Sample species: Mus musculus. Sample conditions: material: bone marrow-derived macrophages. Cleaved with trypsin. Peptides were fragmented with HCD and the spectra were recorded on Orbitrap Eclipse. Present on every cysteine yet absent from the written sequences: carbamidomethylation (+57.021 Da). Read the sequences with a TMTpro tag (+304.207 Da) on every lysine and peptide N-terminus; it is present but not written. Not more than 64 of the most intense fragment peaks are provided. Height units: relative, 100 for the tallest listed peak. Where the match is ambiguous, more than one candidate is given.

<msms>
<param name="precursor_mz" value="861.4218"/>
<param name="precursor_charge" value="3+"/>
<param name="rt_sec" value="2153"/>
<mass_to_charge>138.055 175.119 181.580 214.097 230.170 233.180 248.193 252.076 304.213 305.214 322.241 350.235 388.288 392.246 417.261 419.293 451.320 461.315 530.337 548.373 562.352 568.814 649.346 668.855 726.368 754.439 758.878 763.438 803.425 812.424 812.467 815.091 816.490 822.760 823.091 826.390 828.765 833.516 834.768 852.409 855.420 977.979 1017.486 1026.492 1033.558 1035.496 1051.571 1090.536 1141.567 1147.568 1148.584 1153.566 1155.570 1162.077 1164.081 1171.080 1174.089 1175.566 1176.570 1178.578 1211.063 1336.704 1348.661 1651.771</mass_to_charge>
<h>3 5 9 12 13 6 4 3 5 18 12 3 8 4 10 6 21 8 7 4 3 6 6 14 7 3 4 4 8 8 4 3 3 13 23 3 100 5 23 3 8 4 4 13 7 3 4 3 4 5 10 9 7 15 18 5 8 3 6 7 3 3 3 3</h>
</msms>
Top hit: RS[Phospho]LTSSDDAESSEPERK
Certainty: more likely than not
Not ruled out: RSLTS[Phospho]SDDAESSEPERK [less likely]; RSLTSS[Phospho]DDAESSEPERK [less likely]; RSLT[Phospho]SSDDAESSEPERK [less likely]
From protein: Biorientation of chromosomes in cell division protein 1-like 1 (Bod1l, E9Q6J5); Location: 2887-2903
Labelled peaks for the first candidate: 304.21 is y2^2 | 305.21 is cleaved tag | 417.26 is y4^2 | 451.32 is y1 | 461.32 is b1 | 530.34 is b2-H3PO4 | 568.81 is y7^2 | 668.86 is y9^2 | 726.37 is y10^2 | 816.49 is y4-NH3 | 826.39 is b13-H3PO4^2 | 828.77 is p-H3PO4^3 | 833.52 is y4 | 855.42 is p-H2O^3 | 977.98 is y15^2 | 1017.49 is b16-H3PO4^2 | 1033.56 is b7-H3PO4 | 1148.58 is b8-H3PO4 | 1336.70 is y9 | 1348.66 is b10-H3PO4 | 1651.77 is b13-H3PO4